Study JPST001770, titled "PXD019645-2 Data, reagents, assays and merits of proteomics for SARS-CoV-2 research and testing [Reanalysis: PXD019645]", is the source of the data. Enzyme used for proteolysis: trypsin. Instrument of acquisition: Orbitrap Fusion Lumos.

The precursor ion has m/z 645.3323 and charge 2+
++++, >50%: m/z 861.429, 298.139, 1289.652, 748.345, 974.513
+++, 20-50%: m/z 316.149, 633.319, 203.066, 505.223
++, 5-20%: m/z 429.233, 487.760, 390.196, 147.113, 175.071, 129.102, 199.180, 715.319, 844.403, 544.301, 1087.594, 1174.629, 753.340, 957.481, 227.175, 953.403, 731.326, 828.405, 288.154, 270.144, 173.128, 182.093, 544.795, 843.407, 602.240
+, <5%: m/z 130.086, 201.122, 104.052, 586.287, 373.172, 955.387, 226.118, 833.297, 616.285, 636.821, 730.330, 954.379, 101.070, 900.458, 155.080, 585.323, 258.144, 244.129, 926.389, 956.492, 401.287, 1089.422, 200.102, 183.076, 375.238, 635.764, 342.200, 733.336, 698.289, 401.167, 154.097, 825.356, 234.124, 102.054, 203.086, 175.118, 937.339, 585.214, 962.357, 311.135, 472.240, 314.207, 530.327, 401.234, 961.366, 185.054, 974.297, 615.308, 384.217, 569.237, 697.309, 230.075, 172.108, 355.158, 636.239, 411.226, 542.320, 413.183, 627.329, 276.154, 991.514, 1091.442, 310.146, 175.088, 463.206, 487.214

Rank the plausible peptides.
1) DSLLLDKDNEK [0.99]

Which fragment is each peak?
y1: 147.113
y2: 276.154
y3: 390.196
y4: 505.223
y5: 633.319
y6: 748.345
y7: 861.429
y8: 974.513
y8 2+: 487.760
y9: 1087.594
y9 2+: 544.301
y10: 1174.629
b2: 203.066
b3: 316.149
b4: 429.233
b5: 542.320
b8: 900.458
y1-H2O: 129.102
y1-NH3: 130.086
y2-H2O: 258.144
y3-NH3: 373.172
y4-H2O: 487.214
y5-H2O: 615.308
y6-H2O: 730.330
y6-NH3: 731.326
y7-NH3: 844.403
y8-NH3: 957.481
b2-H2O: 185.054
b3-H2O: 298.139
b4-H2O: 411.226
b7-H2O 2+: 384.217
a2: 175.071
a3: 288.154
p-NH3 2+: 636.821
p: 1289.652
internal SL-CO: 173.128
internal LL-CO: 199.180
internal SL: 201.122
internal LL: 227.175
internal DN: 230.075
internal DK: 244.129
internal SLL: 314.207
internal LLD: 342.200
internal LDKD: 472.240
imm. E: 102.054